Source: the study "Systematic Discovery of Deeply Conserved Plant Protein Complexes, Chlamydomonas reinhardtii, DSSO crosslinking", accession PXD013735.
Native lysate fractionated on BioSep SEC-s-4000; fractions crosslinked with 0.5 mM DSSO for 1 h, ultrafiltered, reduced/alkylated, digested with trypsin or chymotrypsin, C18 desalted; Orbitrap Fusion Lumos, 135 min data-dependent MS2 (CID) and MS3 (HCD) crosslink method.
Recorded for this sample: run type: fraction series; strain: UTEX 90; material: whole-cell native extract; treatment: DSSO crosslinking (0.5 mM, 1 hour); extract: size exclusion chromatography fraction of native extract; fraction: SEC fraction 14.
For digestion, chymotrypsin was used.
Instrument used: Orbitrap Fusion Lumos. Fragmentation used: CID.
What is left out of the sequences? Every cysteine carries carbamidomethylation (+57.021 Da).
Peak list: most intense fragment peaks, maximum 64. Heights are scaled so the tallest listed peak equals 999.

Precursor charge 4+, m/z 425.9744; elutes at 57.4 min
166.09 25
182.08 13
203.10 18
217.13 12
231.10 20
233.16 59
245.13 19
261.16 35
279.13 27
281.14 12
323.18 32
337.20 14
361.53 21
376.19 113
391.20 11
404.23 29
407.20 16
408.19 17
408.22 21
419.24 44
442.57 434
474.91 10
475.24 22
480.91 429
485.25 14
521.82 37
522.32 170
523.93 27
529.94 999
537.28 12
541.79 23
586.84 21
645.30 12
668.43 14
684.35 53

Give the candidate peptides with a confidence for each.
IFDDKLNRDVRYF
Confidence in the match: secure

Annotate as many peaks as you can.
166.09 y1 | 233.16 a2 | 261.16 b2 | 361.53 y8+++ | 376.19 b3 | 404.23 y9+++ | 419.24 int VRY | 442.57 y10+++ | 480.91 y11+++ | 485.25 y3 | 529.94 y12+++ | 541.79 y8++

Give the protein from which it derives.
Serine/threonine-protein phosphatase (CHLRE_06g308350v5, A8IMP0), residues 275 to 287.

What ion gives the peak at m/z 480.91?
What appears at m/z 480.91 is y11+++, namely the last 11 residues (DDKLNRDVRYF), charge 3+.

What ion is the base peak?
Peak at m/z 529.94, assigned y12+++: the last 12 residues (FDDKLNRDVRYF), charge 3+.